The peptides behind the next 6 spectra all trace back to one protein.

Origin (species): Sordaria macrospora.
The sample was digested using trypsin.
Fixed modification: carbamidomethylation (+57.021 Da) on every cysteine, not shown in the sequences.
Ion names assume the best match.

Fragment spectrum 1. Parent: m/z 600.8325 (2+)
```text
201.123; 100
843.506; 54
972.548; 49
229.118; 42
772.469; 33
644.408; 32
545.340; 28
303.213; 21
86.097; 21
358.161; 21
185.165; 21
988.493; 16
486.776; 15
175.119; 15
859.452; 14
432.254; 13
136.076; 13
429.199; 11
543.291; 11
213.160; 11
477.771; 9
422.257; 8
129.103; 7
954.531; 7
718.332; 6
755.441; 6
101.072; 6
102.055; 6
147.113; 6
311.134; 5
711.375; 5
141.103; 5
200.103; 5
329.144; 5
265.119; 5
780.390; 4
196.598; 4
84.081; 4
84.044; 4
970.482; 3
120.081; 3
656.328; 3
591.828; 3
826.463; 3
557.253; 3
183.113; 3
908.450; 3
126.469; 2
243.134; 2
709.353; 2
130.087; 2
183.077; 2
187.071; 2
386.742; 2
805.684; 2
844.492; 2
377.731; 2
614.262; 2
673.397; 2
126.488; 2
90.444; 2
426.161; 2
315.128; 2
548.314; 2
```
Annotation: y1 +R 175.119, y2 +K 303.213, y3 +E 432.254, y4 +L 545.340, y5 +V 644.408, y6 +Q 772.469, y6^2+ 386.742, y7 +A 843.506, y7^2+ 422.257, y8 +E 972.548, y8^2+ 486.776, b2 +DI 229.118, b3 +E 358.161, b4 +A 429.199, b5 +Q 557.253, b6 +V 656.328, y6-17 755.441, y6-18^2+ 377.731, y8-18 954.531, y8-18^2+ 477.771, a2 201.123, precursor-18^2+ 591.828, internal-VL-28 185.165, internal-AQ 200.103, internal-VL 213.160, internal-IE 243.134, internal-EAQ-18 311.134, internal-EAQ 329.144, imm E-18 84.044, imm K-17 84.081, imm L/I 86.097, imm Q 101.072, imm E 102.055
Hits: {"DIEAQVLEKR": 0.99}

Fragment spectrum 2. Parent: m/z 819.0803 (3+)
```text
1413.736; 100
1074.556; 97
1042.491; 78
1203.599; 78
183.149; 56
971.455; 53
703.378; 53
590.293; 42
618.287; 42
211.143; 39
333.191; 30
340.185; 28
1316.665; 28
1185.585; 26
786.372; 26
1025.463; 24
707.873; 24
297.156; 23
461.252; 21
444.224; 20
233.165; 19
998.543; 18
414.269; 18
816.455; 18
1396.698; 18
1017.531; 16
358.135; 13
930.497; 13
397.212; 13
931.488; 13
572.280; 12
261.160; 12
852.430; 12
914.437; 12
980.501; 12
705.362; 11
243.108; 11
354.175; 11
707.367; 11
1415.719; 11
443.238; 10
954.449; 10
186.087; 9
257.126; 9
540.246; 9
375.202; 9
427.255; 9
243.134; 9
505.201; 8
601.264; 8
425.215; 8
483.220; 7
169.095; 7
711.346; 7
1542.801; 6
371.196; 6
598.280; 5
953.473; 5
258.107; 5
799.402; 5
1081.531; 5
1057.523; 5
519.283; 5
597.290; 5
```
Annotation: y2 +WK 333.191, y3 +Q 461.252, y4 +E 590.293, y5 +L 703.378, y6 +L 816.455, y7 +N 930.497, y8 +S 1017.531, y9 +G 1074.556, y10 +E 1203.599, y12 +PL 1413.736, y12^2+ 707.367, b2 +LF 261.160, b3 +N 375.202, b5 +QD 618.287, b7 +PA 786.372, b8 +Q 914.437, b9 +G 971.455, b10 +A 1042.491, y3-18 443.238, y3-17 444.224, y4-18 572.280, y9-17 1057.523, y10-18 1185.585, y12-17 1396.698, b5-17 601.264, b10-17 1025.463, a2 233.165, internal-PA 169.095, internal-PL-28 183.149, internal-QG 186.087, internal-PL 211.143, internal-NQ 243.108, internal-LE 243.134, internal-AQG 257.126, internal-EQ 258.107, internal-PAQ 297.156, internal-PLE 340.185, internal-PAQG 354.175, internal-NQD 358.135, internal-PAQGA 425.215, internal-FNQD 505.201, internal-PLEGSN 598.280
Hits: {"LFNQDPAQGAPLEGSNLLEQWK": 0.99}

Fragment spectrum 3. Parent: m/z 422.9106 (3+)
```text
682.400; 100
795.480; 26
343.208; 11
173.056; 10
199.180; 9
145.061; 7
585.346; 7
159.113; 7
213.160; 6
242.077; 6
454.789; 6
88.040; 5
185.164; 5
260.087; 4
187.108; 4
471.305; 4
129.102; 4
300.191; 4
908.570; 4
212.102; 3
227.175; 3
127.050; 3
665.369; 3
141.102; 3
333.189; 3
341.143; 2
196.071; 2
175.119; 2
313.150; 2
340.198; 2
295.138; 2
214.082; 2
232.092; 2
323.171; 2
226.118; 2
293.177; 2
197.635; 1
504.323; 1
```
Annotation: y1 +R 175.119, y3 +PA 343.208, y4 +K 471.305, y5 +N 585.346, y5^2+ 293.177, y6 +P 682.400, y7 +L 795.480, y8 +I 908.570, y8^2+ 454.789, y9^2+ +V 504.323, b2 +DG 173.056, b3 +S 260.087, y6-17 665.369, y6-17^2+ 333.189, b3-18 242.077, b4-18 341.143, a1 88.040, a2 145.061, a3 232.092, internal-SV-28 159.113, internal-VI-28 185.164, internal-SV 187.108, internal-IL-28 199.180, internal-PN 212.102, internal-VI 213.160, internal-IL 227.175, internal-SVI 300.191, internal-PNK 340.198
Hits: {"DGSVILPNKPAR": 0.99}

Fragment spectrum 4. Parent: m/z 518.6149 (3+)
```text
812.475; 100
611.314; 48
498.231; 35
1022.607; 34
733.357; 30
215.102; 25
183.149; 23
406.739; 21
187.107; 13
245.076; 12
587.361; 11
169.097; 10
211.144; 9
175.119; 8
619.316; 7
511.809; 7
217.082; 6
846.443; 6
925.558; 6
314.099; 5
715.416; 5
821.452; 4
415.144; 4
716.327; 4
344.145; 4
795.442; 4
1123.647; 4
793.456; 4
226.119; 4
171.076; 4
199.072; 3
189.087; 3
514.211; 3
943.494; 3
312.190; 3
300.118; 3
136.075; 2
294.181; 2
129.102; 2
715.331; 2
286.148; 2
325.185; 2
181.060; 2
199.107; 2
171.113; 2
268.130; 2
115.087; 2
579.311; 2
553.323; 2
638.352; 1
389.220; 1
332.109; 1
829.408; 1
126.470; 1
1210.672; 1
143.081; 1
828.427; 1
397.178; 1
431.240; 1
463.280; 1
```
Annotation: y1 +R 175.119, y5 587.361, y5^2+ 294.181, y6 +Q 715.416, y7 +P 812.475, y7^2+ 406.739, y8 +L 925.558, y8^2+ 463.280, y9 +P 1022.607, y9^2+ 511.809, y10 +T 1123.647, y11 +S 1210.672, b2 +VD 215.102, b3 +E 344.145, y7-17 795.442, y10-18^2+ 553.323, b5-18 514.211, a2 187.107, internal-ST-18 171.076, internal-TP-28 171.113, internal-PL-28 183.149, internal-ST 189.087, internal-ES-18 199.072, internal-TP 199.107, internal-PL 211.144, internal-ES 217.082, internal-PQ 226.119, internal-DE 245.076, internal-TPL 312.190, internal-DES-18 314.099, internal-DES 332.109
Hits: {"VDESTPLPQGNLKR": 0.99}
Likely co-fragmented peptide: REPDIPINTSQQR (3+, m/z 518.61): b2 286.148, b4 498.231, b5 611.314, y5 619.316, y6 733.357, b7 821.452, y7 846.443, y8 943.494

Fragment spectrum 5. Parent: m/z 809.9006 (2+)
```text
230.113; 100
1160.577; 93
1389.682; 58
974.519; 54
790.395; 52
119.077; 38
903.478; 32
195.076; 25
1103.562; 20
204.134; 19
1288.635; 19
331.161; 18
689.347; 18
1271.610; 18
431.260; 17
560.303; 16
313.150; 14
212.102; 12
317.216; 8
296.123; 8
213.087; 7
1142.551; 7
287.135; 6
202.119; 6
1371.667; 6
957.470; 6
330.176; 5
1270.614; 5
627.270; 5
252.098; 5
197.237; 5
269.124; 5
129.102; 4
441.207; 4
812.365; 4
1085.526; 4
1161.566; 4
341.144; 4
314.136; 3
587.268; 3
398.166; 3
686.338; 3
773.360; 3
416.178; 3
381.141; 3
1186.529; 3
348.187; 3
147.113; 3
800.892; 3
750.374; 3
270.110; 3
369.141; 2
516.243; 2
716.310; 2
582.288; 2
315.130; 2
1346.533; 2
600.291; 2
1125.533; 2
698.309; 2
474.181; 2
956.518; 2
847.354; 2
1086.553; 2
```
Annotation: y1 +K 147.113, y2 +G 204.134, y3 +L 317.216, y4 +N 431.260, y5 +E 560.303, y6 +E 689.347, y7 +T 790.395, y8 +L 903.478, y9 +A 974.519, y10 +E 1103.562, y11 +G 1160.577, y12 +Q 1288.635, y13 +T 1389.682, b2 +TQ 230.113, b3 +T 331.161, b5 +QG 516.243, y1-18 129.102, y7-17 773.360, y12-18 1270.614, y12-17 1271.610, y13-18 1371.667, y13-18^2+ 686.338, y14-18^2+ 750.374, b2-18 212.102, b2-17 213.087, b3-18 313.150, b3-17 314.136, b4-18 441.207, b6-18 627.270, b7-18 698.309, a2 202.119, precursor-18^2+ 800.892, internal-TQG-18 269.124, internal-TQG 287.135, internal-QGE 315.130, internal-TQGE 416.178, internal-TEEN 474.181
Hits: {"TQTQGEALTEENLGK": 0.99}

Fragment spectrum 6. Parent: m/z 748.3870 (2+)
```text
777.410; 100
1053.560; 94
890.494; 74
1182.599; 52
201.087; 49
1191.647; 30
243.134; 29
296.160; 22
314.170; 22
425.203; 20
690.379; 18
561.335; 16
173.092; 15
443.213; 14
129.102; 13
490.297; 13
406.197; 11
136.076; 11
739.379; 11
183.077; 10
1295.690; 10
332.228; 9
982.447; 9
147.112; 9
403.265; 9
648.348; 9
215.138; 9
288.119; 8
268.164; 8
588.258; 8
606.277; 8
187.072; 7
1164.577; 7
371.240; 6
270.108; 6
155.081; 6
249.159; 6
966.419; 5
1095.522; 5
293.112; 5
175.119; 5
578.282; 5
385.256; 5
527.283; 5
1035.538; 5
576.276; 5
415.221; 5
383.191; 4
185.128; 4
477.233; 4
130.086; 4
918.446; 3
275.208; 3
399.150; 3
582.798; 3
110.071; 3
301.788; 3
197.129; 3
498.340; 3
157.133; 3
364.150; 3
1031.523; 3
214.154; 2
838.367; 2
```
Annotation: y1 +K 147.112, y2 +K 275.208, y3 +G 332.228, y4 +A 403.265, y5 +S 490.297, y6 +A 561.335, y7 +E 690.379, y8 +S 777.410, y9 +L 890.494, y10 +Y 1053.560, y10^2+ 527.283, y11 +E 1182.599, y12 +L 1295.690, y12^2+ 648.348, b2 +EA 201.087, b3 +L 314.170, b4 +E 443.213, b5 +Y 606.277, y1-18 129.102, y1-17 130.086, y4-18 385.256, y10-18 1035.538, y11-18 1164.577, y11-18^2+ 582.798, b2-18 183.077, b3-18 296.160, b4-18 425.203, a2 173.092, a4 415.221, a5 578.282, precursor-18^2+ 739.379, internal-AL-28 157.133, internal-AL 185.128, internal-LE-28 215.138, internal-LE 243.134, internal-SEA-18 270.108, internal-SEA 288.119, internal-EY 293.112, internal-LEY 406.197, internal-ALEY 477.233, imm Y 136.076
Hits: {"EALEYLSEASAGKK": 0.99}

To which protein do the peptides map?
histidine kinase (SMACR_04951, A0A8S8ZZZ3).

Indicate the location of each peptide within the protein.
VDESTPLPQGNLKR (22-35), DGSVILPNKPAR (382-393), LFNQDPAQGAPLEGSNLLEQWK (395-416), DIEAQVLEKR (762-771), EALEYLSEASAGKK (1118-1131), TQTQGEALTEENLGK (1383-1397).

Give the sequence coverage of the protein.
87 of the 1427 residues, or 6%.